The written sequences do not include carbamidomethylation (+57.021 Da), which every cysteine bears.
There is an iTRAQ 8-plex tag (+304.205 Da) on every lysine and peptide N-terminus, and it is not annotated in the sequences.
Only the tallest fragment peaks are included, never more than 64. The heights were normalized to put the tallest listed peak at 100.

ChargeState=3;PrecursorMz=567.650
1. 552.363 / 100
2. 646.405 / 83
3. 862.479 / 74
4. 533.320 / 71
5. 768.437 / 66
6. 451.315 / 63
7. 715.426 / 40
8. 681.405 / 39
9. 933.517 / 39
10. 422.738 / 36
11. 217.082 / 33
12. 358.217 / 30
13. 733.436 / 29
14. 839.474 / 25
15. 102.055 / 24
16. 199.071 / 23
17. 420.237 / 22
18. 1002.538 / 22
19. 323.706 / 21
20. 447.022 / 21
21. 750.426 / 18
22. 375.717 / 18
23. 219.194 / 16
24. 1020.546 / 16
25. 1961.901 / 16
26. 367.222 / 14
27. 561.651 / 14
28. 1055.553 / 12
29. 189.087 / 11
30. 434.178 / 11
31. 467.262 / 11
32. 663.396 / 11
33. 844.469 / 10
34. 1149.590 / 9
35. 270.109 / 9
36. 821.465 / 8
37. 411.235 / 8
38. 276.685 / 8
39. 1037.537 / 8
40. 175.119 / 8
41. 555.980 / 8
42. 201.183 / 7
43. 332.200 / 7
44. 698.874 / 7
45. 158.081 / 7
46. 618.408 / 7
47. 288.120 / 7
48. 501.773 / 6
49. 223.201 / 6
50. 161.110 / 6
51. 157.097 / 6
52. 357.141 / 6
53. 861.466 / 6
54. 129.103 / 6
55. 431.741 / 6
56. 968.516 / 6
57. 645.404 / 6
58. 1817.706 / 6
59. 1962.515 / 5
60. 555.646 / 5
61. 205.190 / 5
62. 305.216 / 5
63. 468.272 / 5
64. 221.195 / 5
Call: DLISEASETK (prob. 0.99)
PTMs: only the fixed ones; Elemental formula: C59[13C]14H125N17[15N]2O26; Intensity explained: 76%; Cleavages seen: 9 of 9; Residues the ladder does not order: none
Assigned peaks:
m/z 102.055: imm E
m/z 189.087: internal SE-CO
m/z 199.071: internal SE-H2O
m/z 217.082: internal SE
m/z 270.109: internal SEA-H2O
m/z 276.685: y2++
m/z 288.120: internal SEA
m/z 305.216: intact tag
m/z 332.200: y3-H2O++
m/z 375.717: y4-H2O++
m/z 411.235: y5-H2O++
m/z 420.237: b1+
m/z 451.315: y1+
m/z 533.320: b2+
m/z 552.363: y2+
m/z 561.651: parent-H2O+++
m/z 618.408: a3+
m/z 646.405: b3+
m/z 663.396: y3-H2O+
m/z 681.405: y3+
m/z 715.426: b4-H2O+
m/z 733.436: b4+
m/z 750.426: y4-H2O+
m/z 768.437: y4+
m/z 821.465: y5-H2O+
m/z 839.474: y5+
m/z 844.469: b5-H2O+
m/z 862.479: b5+
m/z 933.517: b6+
m/z 968.516: y6+
m/z 1002.538: b7-H2O+
m/z 1020.546: b7+
m/z 1037.537: y7-H2O+
m/z 1055.553: y7+
m/z 1149.590: b8+

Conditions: The material is from Phaeodactylum tricornutum. The sample: material: cells; fraction: fraction 4. Mass spectrometer: LTQ Orbitrap Velos.